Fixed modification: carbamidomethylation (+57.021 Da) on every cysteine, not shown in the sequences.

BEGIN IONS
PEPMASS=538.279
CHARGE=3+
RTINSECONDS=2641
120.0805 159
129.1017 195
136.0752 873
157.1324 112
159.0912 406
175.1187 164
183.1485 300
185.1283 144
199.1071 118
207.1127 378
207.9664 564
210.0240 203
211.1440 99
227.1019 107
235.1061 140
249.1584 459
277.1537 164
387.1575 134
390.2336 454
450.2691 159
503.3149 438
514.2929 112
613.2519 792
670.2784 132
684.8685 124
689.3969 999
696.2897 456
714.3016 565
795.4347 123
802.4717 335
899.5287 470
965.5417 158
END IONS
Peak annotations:
129.1017 → y1-18
159.0912 → Imm-W
183.1485 → internal PL-28
199.1071 → internal TP
211.1440 → internal PL
227.1019 → internal PE
387.1575 → b3
390.2336 → y4
450.2691 → y8^2+
503.3149 → y5
613.2519 → b5
689.3969 → y6
696.2897 → b6-18
714.3016 → b6
802.4717 → y7
899.5287 → y8
Ranked matches:
- DRDPETPLWLGSVK	90%
Mods: none; Formula: C72H113N19O23; Explained intensity: 60%; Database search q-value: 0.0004; Protein: 6-deoxyerythronolide-B synthase (RAM_03175, A0A9R0NRA2); Protein's organism: Amycolatopsis mediterranei; Stretches of unproven order: D1-D3, P4-E5, G11-K14

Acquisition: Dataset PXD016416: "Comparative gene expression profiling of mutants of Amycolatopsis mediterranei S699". The sample is from Amycolatopsis mediterranei S699. Conditions of this sample: material: cells. Proteins were cut into peptides with trypsin. Acquisition instrument: Q Exactive.